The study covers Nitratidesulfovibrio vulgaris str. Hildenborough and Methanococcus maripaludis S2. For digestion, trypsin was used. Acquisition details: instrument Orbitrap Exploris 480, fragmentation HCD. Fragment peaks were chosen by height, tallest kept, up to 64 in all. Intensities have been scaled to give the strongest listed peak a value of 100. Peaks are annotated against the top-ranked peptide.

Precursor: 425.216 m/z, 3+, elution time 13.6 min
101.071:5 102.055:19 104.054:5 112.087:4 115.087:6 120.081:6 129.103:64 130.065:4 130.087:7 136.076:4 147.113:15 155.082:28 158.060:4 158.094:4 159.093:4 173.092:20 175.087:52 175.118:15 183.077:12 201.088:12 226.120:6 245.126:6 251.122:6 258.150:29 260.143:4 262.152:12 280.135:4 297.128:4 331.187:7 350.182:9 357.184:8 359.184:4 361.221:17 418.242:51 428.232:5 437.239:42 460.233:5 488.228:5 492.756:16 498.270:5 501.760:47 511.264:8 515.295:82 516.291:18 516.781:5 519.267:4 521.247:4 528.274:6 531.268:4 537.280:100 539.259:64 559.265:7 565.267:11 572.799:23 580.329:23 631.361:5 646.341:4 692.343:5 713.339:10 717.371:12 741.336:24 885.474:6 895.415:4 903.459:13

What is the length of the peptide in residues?
Number of residues: 11.

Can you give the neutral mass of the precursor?
Take the m/z, subtract 1.00728, multiply what remains by 3, and you get 1272.626 Da.

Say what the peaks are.
175.12 y1+ +R, 262.15 y2+ +S, 361.22 y3+ +V, 418.24 y4+ +G, 515.30 y5+ +P, 258.15 y5++, 717.37 y6+ +W[+15.9949], 437.24 y7++ +R, 501.76 y8++ +E, 537.28 y9++ +A, 572.80 y10++ +A, 201.09 b2+ +EA, 158.09 y1-NH3+, 245.13 y2-NH3+, 498.27 y5-NH3+, 350.18 y6-H2O++, 428.23 y7-H2O++, 492.76 y8-H2O++, 528.27 y9-H2O++, 183.08 b2-H2O+, 539.26 b5-H2O+, 741.34 b6-H2O+, 895.42 b8-H2O+, 102.06 a1+, 173.09 a2+, 155.08 internal PG, 331.19 internal RW[+15.9949]-CO, 359.18 internal RW[+15.9949], 488.23 internal ERW[+15.9949], 559.27 internal AERW[+15.9949], 112.09 immonium R-NH3, 159.09 immonium W

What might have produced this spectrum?
EAAERW[+15.9949]PGVSR
Match probability: 90%
Alternatives: none in contention

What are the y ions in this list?
y1, y2, y3, y4, y5, y6, y7, y8, y9 and y10.

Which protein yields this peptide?
Large ribosomal subunit protein uL14 (rpl14, Q6LXE3, Methanococcus maripaludis), residues 116 to 126.

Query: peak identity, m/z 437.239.
The peak at m/z 437.239 belongs to y7++, i.e. the last 7 residues (RWPGVSR), charge 2+.

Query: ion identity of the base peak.
Peak at m/z 537.280, assigned y9++: the last 9 residues (AERWPGVSR), charge 2+.